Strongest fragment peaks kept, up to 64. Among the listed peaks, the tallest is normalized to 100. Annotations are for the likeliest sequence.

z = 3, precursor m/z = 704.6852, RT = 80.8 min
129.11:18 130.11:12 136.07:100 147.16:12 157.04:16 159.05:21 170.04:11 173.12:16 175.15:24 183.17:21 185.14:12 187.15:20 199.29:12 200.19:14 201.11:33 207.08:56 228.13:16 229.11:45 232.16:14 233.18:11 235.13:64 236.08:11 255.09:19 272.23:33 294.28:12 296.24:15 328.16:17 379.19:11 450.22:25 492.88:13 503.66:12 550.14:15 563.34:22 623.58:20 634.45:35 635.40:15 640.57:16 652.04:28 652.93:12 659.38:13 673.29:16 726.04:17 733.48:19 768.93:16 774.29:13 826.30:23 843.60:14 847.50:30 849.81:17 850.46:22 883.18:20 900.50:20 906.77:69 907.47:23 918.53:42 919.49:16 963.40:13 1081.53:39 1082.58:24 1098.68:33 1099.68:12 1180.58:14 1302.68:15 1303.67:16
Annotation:
* 136.07 = imm Y
* 175.15 = y1
* 207.08 = a2
* 232.16 = y2
* 235.13 = b2
* 379.19 = y3
* 450.22 = y4
* 492.88 = y9^2
* 550.14 = y11^2
* 563.34 = y5
* 623.58 = y12^2
* 634.45 = y6
* 635.40 = y6+i
* 652.04 = y13^2
* 733.48 = y7
* 768.93 = y15^2
* 847.50 = y8
* 883.18 = y17^2
* 1081.53 = y11-17
* 1082.58 = y11-17+i
* 1098.68 = y11
* 1099.68 = y11+i
* 1302.68 = y13
Potential peptides: {"YAINNSFGFGGHNVALAFGR": 0.99}
Precursor mass error: +0.0 ppm
Backbone bonds with an ion: 15 of 19
Source protein: 3-oxoacyl-(Acyl-carrier-protein) synthase 1 KasA (kasA, I7FPP0)
Location: 396-415
Species: Mycolicibacterium smegmatis

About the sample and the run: The sample was prepared from Mycolicibacterium smegmatis. Conditions of this sample: material: whole cells; medium: Middlebrook 7H9; time: mid-exponential phase (OD600 0.8); genotype: nagA deletion mutant. Enzymatic digestion was performed using trypsin. The experiment used Orbitrap Fusion as its mass spectrometer. Fragment masses are of low resolution, good to about 0.5 m/z.